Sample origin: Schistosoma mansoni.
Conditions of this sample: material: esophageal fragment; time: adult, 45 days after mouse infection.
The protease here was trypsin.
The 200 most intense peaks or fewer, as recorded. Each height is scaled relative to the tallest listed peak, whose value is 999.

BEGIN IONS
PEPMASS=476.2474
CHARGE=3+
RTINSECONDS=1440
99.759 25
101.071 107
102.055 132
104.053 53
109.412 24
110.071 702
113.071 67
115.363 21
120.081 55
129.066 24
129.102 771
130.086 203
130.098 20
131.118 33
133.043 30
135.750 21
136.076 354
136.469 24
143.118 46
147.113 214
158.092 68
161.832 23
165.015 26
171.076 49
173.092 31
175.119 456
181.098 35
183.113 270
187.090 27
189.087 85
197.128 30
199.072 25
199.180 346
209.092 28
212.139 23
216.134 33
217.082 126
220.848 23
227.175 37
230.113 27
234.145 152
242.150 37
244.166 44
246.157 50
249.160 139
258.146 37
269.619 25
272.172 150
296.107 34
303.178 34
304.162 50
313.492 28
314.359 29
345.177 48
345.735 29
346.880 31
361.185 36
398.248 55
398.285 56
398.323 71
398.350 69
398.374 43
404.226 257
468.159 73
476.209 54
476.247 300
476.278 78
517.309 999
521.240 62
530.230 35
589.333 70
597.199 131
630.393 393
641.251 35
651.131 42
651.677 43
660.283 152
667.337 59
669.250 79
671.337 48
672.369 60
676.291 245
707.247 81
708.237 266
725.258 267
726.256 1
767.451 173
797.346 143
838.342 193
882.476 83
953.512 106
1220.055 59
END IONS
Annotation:
- 517.309: y4+
- 110.071: imm. H
- 175.119: y1+
- 630.393: y5+
- 476.247: parent+++
- 404.226: y3+
- 767.451: y6+
- 660.283: b6+
- 797.346: b7+
- 102.055: imm. E
- 101.071: imm. Q
- 953.512: y8+
- 882.476: y7+
- 158.092: y1-NH3+
- 345.177: b3+
- 303.178: y2+
- 216.134: b2+
- 173.092: b3++
Leading candidate: KSEEADHILTQR [0.99]
Theoretical neutral mass: 1425.7212 Da | Precursor error: -0.6 ppm | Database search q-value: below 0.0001 | Measured neutral mass: 1425.720 Da